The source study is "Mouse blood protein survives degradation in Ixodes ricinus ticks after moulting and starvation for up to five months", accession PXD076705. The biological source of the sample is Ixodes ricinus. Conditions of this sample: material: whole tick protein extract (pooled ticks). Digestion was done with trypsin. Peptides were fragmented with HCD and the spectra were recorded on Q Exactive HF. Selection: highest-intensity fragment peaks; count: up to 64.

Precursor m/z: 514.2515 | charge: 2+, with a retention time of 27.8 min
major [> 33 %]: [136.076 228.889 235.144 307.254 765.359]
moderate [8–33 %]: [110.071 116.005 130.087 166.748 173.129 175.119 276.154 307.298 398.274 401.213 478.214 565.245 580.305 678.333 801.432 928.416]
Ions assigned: y2 at 276.154; y4 at 478.214; y5 at 565.245; y6 at 678.333; y7 at 765.359; y8 at 928.416; y1-NH3 at 130.087; a2 at 235.144; Imm-Y at 136.076
Top hit: VYSISSDEK (prob. 0.99)
Calculated monoisotopic mass: 1026.4870 Da
Mass error: +1.5 ppm
Share of listed intensity explained: 49%
Backbone bonds with an ion: 6 of 8
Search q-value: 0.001
Order taken from the database: S6-D7, E8-K9